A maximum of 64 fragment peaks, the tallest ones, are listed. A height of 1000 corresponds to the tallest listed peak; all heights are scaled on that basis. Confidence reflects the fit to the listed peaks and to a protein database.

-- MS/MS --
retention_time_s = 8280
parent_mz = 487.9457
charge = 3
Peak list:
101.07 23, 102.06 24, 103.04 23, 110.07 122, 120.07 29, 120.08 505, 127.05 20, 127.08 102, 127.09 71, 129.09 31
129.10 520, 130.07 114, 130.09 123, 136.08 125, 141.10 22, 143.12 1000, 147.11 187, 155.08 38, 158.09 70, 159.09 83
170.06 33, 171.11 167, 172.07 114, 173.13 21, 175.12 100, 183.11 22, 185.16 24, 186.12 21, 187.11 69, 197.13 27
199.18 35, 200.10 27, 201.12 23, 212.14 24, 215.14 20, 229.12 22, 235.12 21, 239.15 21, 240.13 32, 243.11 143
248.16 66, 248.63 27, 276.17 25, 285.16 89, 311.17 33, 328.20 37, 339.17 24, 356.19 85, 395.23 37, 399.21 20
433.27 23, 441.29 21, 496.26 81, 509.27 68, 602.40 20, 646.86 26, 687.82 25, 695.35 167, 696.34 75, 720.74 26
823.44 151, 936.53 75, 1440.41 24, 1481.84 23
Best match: GILGNAIKWNFTK (confidence 99%)
Mods: none
Calculated monoisotopic mass: 1460.8140 Da
Matched intensity: 66%
Backbone bonds with an ion: 8 of 12
Protein match: Phospholipid hydroperoxide glutathione peroxidase GPX4 (GPX4, P36969)
Organism: Homo sapiens
Residues the ladder does not order: G1-I2, L3-A6
Peak assignments: immonium F at 120.08; y1-H2O at 129.10; y1-NH3 at 130.09; a2 at 143.12; y1 at 147.11; immonium W at 159.09; b2 at 171.11; int(GN) at 172.07; int(GNA) at 243.11; y2 at 248.16; int(LGN) at 285.16; int(LGNA) at 356.19; y3 at 395.23; y4 at 509.27; y5 at 695.35; y6 at 823.44; y7 at 936.53

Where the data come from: Material from Homo sapiens was analysed. The study profiles proteomes of primary human endothelial cells and fibroblasts activated with interleukin 1-beta, fractionated into secreted, cytoplasmic and nuclear proteins, to define cell type-specific inflammatory signatures. This dataset holds the cytoplasmic fraction of untreated (control) normal human dermal fibroblasts, with biological and technical replicates. Sample conditions: material: primary fibroblasts; treatment: untreated control; extract: cytoplasmic fraction; method: LC-MS/MS data-dependent, Q Exactive, label-free. The digest was prepared with trypsin. Tandem mass spectra were obtained by HCD.